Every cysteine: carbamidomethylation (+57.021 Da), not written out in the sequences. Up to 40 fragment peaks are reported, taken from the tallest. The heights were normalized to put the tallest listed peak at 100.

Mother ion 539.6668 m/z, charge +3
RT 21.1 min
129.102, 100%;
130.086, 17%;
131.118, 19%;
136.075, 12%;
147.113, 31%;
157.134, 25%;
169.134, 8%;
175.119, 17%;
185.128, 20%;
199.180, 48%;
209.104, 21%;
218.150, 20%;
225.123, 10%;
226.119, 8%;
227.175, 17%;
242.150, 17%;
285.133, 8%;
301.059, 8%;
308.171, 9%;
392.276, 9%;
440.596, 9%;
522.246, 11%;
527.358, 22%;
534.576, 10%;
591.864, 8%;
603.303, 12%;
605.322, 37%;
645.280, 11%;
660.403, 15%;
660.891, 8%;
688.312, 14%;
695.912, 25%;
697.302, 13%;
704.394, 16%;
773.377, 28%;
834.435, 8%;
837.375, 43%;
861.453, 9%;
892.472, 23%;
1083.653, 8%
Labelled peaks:
- 129.102: y1-H2O
- 130.086: y1-NH3
- 147.113: y1
- 199.180: a2
- 218.150: y2
- 227.175: b2
- 308.171: int(AHV)
- 392.276: y7++
- 440.596: y12+++
- 527.358: y5
- 591.864: y11++
- 695.912: y13++
- 1083.653: y10
Suggested sequence: LLAHVANDKKPVIAK
Estimated confidence: near certain, 99%
Modifications: none | Error: +0.7 ppm | Explained intensity: 43% | Bonds covered: 8 of 14 | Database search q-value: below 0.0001 | Protein: ATP-citrate synthase (100119651, A0A7M7H182) | Measured neutral mass: 1615.979 Da | Order not shown by the fragments: A6-D8, P11-I13

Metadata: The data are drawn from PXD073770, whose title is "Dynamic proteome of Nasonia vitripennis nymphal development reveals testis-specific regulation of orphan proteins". The material is from Nasonia vitripennis. The sample was digested using trypsin. Instrument: Q Exactive HF.